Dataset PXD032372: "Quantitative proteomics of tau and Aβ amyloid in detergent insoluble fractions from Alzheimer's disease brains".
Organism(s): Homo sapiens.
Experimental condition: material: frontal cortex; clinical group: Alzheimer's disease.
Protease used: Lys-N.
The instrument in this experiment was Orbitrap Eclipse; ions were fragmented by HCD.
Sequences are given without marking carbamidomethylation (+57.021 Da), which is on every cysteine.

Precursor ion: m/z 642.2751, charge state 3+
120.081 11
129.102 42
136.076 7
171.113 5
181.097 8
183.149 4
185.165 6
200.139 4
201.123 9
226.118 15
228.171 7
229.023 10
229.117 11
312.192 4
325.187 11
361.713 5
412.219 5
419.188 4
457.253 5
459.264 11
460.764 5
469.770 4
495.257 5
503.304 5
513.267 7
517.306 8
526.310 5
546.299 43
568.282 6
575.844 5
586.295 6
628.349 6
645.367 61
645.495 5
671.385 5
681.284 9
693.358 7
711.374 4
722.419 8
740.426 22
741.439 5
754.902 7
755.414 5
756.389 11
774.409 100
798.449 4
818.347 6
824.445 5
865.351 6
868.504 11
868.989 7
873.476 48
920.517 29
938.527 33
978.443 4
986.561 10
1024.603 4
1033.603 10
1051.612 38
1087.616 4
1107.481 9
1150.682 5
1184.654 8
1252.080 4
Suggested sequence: (ac)-SFGRDMELEHFDERD
Reliability: 90%
Modified residues: acetylation on the N-terminus
Elemental formula: C81H117N23O30S
Precursor error: -1.2 ppm
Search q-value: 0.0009
Protein match: Serine/threonine-protein kinase DCLK1 (DCLK1, O15075)
Position in protein: 2-16
Species: Homo sapiens
Neutral mass: 1923.803 Da
Interpreted peaks: y3 419.188, y5 681.284, y6 818.347, b7 865.351, b8 978.443, b9 1107.481, Imm-F 120.081